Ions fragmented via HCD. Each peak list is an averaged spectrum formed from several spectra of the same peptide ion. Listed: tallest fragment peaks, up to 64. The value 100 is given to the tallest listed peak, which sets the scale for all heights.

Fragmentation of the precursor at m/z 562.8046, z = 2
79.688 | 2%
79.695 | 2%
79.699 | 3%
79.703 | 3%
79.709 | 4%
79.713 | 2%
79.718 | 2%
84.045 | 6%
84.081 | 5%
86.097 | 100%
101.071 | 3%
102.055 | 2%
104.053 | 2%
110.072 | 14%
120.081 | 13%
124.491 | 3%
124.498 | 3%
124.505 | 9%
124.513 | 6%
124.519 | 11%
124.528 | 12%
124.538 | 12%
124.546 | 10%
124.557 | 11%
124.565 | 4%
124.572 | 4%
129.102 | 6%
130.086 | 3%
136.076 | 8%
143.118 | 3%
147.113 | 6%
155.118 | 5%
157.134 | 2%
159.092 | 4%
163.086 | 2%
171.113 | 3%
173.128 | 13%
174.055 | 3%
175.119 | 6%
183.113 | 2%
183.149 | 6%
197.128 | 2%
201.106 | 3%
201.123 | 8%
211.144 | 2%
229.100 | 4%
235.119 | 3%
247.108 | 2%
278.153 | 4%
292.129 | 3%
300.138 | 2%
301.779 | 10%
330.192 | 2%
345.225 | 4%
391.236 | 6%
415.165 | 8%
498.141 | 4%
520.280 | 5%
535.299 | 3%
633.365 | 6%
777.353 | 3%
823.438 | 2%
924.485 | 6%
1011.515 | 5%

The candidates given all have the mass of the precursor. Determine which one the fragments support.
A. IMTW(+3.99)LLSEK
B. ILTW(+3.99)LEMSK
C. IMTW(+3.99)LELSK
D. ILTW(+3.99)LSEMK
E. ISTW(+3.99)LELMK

E (ISTW(+3.99)LELMK). Ion types: b and y; matched: 2 for A, 2 for B, 2 for C, 3 for D and 9 for E.

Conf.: 99%
Ions assigned:
m/z 84.045: E-H2O immonium
m/z 84.081: K-NH3 immonium
m/z 86.097: L/I immonium
m/z 102.055: E immonium
m/z 104.053: M immonium
m/z 129.102: y1-H2O
m/z 130.086: y1-NH3
m/z 147.113: y1
m/z 159.092: W immonium
m/z 173.128: a2
m/z 183.113: b2-H2O
m/z 201.123: b2
m/z 278.153: y2
m/z 292.129: int TW(+3.99)
m/z 391.236: y3
m/z 520.280: y4
m/z 633.365: y5
m/z 823.438: y6
m/z 924.485: y7
m/z 1011.515: y8